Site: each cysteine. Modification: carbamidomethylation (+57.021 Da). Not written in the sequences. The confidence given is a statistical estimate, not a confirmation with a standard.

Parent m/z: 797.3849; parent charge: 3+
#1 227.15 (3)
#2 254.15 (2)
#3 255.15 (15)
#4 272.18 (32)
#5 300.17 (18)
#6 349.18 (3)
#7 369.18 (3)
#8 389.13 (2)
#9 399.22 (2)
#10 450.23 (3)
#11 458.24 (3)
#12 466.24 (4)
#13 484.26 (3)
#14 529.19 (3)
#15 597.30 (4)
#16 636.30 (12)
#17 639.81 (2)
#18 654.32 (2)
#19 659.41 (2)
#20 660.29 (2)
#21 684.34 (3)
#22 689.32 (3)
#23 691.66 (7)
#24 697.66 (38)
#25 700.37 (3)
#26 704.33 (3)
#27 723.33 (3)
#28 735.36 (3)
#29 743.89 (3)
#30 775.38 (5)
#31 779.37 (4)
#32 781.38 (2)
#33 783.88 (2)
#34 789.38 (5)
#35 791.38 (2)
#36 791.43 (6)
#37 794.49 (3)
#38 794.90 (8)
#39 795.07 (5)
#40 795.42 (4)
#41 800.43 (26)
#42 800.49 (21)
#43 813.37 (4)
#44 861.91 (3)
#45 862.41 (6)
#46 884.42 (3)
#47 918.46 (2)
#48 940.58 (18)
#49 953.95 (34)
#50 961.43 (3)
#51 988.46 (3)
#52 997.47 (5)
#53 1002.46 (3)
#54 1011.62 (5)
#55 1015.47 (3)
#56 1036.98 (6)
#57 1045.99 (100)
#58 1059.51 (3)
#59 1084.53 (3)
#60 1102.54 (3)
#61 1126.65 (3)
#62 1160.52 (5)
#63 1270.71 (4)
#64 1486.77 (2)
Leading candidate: WLPSPSPLSHQFEAESFTSSR
Probability: 0.99
Modifications: none
Formula: C108H156N28O34
Theoretical neutral mass: 2389.1339 Da
Cleavages seen: 12 of 20
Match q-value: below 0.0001
Order not fixed by the main ion series: P5-S6, P7-Q11, F12-E13, S19-R21
Ion assignments: y(19)(2+) (1045.99) | y(19)(3+) (697.66) | y(17)(2+) (953.95) | a(2) (272.18) | b(2) (300.17) | y(15)(2+) iso1 (862.41) | y(19)-H2O(2+) (1036.98) | y(18)(2+) (997.47) | y(10) (1160.52) | b(14)(2+) (789.38) | y(7) (813.37) | y(5) (597.30) | b(4)-H2O (466.24) | y(15)(2+) (861.91) | y(6) (684.34) | y(4) (450.23) | y(20)(3+) (735.36) | y(8) (884.42) | b(4) (484.26) | y(3) (349.18) | y(18)-H2O(2+) (988.46) | y(12)-H2O(2+) (704.33) | y(20)(2+) (1102.54) | precursor-H2O(3+) (791.38)

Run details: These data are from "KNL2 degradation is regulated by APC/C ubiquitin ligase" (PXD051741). Species sampled: Arabidopsis thaliana. Sample details: extract: IgG bead affinity purification, in-gel tryptic digest. Digested with trypsin. Which instrument? maXis.